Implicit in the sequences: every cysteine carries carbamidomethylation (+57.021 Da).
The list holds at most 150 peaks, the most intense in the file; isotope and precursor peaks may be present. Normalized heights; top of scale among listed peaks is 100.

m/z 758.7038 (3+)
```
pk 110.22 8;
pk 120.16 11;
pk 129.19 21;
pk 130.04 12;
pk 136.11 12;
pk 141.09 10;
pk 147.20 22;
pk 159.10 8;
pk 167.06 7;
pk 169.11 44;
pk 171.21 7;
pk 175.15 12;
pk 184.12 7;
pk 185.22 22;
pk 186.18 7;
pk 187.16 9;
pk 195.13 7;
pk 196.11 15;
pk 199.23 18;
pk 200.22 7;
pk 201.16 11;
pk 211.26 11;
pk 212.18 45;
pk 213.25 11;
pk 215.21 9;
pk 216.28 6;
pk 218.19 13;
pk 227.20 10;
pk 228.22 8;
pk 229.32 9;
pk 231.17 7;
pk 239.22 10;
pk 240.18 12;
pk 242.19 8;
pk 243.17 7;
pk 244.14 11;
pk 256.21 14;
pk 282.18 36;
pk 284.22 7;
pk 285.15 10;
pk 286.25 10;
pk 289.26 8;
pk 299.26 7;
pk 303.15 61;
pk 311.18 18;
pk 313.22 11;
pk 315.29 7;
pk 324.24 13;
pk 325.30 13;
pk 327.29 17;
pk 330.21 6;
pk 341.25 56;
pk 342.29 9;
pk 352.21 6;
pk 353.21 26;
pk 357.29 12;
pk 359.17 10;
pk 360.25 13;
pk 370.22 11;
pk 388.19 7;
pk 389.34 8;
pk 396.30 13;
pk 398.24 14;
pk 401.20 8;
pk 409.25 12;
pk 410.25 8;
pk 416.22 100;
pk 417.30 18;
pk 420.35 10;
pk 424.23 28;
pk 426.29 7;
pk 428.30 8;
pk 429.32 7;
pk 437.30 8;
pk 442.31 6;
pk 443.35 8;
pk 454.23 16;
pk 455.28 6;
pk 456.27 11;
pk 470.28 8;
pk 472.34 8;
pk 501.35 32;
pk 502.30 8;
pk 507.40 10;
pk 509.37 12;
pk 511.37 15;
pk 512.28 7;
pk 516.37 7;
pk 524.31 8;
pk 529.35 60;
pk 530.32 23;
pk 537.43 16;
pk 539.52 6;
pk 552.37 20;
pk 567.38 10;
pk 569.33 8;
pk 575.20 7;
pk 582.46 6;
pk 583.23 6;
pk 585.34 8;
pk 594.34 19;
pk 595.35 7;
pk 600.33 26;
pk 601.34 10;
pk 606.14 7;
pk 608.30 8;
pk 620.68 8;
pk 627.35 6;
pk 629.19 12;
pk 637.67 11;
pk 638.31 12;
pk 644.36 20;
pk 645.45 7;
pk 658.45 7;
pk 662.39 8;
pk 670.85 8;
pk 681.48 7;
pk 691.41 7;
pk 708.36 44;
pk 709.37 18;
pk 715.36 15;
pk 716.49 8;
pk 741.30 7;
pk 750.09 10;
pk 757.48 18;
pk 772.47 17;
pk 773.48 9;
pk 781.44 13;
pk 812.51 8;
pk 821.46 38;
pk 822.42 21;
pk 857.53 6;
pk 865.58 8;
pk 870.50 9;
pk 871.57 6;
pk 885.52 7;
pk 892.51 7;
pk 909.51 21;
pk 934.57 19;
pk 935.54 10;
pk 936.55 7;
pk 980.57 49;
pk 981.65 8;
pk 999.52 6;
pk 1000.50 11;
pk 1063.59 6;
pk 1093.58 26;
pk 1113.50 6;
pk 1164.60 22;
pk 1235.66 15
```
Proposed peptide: (+42.01)-EMLIADGIDPNELLNSM(+15.99)AAAK [probable, 90%]
Mods: acetylation on the N-terminus and oxidation on M17; Residues the ladder does not order: E1-M2, P10-N11
Annotated peaks: 129.19 [y1-H2O], 147.20 [y1], 201.16 [y2-NH3], 218.19 [y2], 285.15 [b2-H2O], 289.26 [y3], 303.15 [b2], 360.25 [y4], 388.19 [a3], 398.24 [b3-H2O], 416.22 [b3], 417.30 [b3 iso1], 507.40 [y5], 529.35 [b4], 530.32 [b4 iso1], 594.34 [y6], 595.35 [y6 iso1], 600.33 [b5], 601.34 [b5 iso1], 670.85 [b12 2+], 708.36 [y7], 709.37 [y7 iso1], 715.36 [b6], 716.49 [b6 iso1], 772.47 [b7], 773.48 [b7 iso1], 821.46 [y8], 822.42 [y8 iso1], 857.53 [a8], 885.52 [b8], 934.57 [y9], 935.54 [y9 iso1], 1000.50 [b9], 1063.59 [y10]

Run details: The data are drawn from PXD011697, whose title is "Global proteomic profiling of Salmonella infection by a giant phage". Source organism: Salmonella phage SPN3US. Experimental condition: material: cells; medium: M9CA medium with glucose. For digestion, trypsin was used. MS used: Orbitrap Fusion Lumos. Fragment m/z values are accurate only to about 0.5.